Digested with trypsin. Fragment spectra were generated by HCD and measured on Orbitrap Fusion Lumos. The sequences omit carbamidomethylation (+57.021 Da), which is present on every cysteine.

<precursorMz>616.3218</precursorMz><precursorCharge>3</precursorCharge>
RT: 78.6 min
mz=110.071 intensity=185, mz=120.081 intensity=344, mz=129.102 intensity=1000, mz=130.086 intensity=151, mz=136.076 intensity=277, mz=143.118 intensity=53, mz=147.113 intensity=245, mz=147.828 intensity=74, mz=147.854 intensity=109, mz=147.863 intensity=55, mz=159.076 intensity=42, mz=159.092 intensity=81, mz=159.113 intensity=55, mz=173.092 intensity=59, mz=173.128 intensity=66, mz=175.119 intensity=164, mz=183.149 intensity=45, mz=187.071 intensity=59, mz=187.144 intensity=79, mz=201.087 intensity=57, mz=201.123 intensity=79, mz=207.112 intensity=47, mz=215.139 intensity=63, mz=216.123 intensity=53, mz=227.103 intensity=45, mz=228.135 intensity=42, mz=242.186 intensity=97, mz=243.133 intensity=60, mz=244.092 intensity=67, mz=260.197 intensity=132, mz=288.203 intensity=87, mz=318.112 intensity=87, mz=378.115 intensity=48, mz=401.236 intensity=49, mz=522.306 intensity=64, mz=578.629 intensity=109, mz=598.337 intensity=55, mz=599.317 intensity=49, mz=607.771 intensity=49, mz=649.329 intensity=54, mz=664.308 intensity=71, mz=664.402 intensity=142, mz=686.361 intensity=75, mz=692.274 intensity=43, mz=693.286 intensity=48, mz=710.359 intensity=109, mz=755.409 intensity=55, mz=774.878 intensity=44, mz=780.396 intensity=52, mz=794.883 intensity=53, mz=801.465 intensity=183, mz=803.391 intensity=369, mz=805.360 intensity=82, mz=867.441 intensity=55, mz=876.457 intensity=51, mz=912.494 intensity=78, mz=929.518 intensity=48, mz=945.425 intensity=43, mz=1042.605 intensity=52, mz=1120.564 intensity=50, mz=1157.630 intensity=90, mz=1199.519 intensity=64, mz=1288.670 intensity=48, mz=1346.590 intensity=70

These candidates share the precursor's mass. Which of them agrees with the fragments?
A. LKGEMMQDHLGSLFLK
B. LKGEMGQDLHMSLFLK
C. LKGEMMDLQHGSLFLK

Selected: C, LKGEMMDLQHGSLFLK.

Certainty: 99%
Annotated peaks: 110.07: H immonium, 120.08: F immonium, 129.10: y1-H2O, 130.09: y1-NH3, 147.11: y1, 159.08: int. GE-CO, 173.13: int. SL-CO, 187.07: int. GE, 201.12: int. SL, 242.19: b2, 260.20: y2, 318.11: int. GEM, 378.12: int. MMD, 401.24: y7++, 578.63: y15+++, 664.31: b12++, 664.40: y6, 710.36: y12++, 774.88: y13++, 794.88: y14-NH3++, 801.47: y7, 803.39: y14++, 805.36: b7, 867.44: y15++, 912.49: y8-NH3, 929.52: y8, 1042.61: y9, 1157.63: y10, 1288.67: y11